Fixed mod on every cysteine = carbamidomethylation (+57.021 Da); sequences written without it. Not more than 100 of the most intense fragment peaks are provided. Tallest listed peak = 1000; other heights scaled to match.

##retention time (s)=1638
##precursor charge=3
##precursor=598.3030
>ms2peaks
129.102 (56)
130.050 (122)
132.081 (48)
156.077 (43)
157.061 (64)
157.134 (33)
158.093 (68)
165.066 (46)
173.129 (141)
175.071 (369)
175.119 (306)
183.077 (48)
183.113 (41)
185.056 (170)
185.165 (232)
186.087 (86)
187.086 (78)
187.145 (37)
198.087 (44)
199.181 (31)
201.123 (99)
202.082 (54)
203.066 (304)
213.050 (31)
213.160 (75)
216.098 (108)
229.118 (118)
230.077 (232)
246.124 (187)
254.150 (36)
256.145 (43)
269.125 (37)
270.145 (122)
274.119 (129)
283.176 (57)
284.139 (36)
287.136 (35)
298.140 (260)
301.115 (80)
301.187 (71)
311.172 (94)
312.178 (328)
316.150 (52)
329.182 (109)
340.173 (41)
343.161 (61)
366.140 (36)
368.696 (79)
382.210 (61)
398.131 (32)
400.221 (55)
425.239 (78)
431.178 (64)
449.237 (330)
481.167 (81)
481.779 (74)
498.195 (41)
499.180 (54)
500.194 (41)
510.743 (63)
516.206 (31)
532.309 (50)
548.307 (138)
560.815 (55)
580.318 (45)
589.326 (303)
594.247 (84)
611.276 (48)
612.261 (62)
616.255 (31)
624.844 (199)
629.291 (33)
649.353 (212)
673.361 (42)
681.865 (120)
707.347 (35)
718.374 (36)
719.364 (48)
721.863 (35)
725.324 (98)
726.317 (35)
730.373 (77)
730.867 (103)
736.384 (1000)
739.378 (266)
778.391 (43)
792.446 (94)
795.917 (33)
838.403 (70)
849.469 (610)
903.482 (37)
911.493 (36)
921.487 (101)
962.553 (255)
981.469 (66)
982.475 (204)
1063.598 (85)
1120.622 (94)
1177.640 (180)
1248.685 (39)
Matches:
#1 DSIDNAGGTLISTVHHR (confident, 99%)
Chemical formula: C74H121N25O27; Theoretical neutral mass: 1791.8864 Da; Error: +0.4 ppm; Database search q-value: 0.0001; Protein's organism: Myxococcus xanthus; Residues whose order the peaks leave open: D1-S2
Interpreted peaks: 175.119 (y1), 312.178 (y2), 449.237 (y3), 548.307 (y4), 649.353 (y5), 736.384 (y6), 368.696 (y6²⁺), 849.469 (y7), 425.239 (y7²⁺), 962.553 (y8), 481.779 (y8²⁺), 1063.598 (y9), 532.309 (y9²⁺), 1120.622 (y10), 560.815 (y10²⁺), 1177.640 (y11), 589.326 (y11²⁺), 1248.685 (y12), 624.844 (y12²⁺), 681.865 (y13²⁺), 739.378 (y14²⁺), 795.917 (y15²⁺), 203.066 (b2), 316.150 (b3), 431.178 (b4), 616.255 (b6), 158.093 (y1-NH3), 718.374 (y6-H2O), 719.364 (y6-NH3), 580.318 (y11-H2O²⁺), 730.373 (y14-H2O²⁺), 730.867 (y14-NH3²⁺), 185.056 (b2-H2O), 298.140 (b3-H2O), 175.071 (a2), 173.129 (int(SI-CO)), 183.113 (int(SI-H2O)), 186.087 (int(NA)), 198.087 (int(GGT-H2O)), 201.123 (int(SI)), 202.082 (int(DN-CO)), 216.098 (int(GGT)), 229.118 (int(ID)), 230.077 (int(DN)), 287.136 (int(AGGT)), 301.115 (int(DNA)), 329.182 (int(GGTL)), 343.161 (int(IDN))

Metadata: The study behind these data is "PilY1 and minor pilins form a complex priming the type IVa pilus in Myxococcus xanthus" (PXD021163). Species of origin: Myxococcus xanthus DK 1622. Experimental condition: strain: DK1622 derivative. Proteolytic enzyme: trypsin. The instrument was Q Exactive.